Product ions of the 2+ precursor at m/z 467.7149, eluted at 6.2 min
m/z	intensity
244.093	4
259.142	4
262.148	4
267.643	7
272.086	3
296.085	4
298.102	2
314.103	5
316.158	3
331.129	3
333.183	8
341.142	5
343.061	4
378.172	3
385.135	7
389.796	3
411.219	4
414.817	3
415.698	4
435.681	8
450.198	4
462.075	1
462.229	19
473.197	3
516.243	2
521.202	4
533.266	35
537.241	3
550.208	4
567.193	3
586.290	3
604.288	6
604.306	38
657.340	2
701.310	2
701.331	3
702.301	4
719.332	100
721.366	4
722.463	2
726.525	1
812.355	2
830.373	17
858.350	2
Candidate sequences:
* SQDAAESAR (prob. 0.90)
Precursor mass error: +0.1 ppm; Share of listed intensity explained: 73%; Bond coverage: 5 of 8
Ions assigned: 244.093 (internal QD), 314.103 (b3-NH3), 316.158 (y3-NH3), 331.129 (b3), 333.183 (y3), 385.135 (b4-NH3), 462.229 (y4), 473.197 (b5), 516.243 (y5-NH3), 533.266 (y5), 586.290 (y6-H2O), 604.306 (y6), 701.331 (y7-H2O), 702.301 (y7-NH3), 719.332 (y7), 830.373 (y8-NH3)

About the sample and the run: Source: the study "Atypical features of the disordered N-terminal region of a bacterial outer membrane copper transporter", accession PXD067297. The sample derives from Caulobacter vibrioides NA1000. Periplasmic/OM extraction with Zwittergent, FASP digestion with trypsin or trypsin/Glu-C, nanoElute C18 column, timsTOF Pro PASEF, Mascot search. Sample conditions: strain: NA1000; medium: PYE. The peptides result from digestion with trypsin. Mass spectrometer: timsTOF Pro.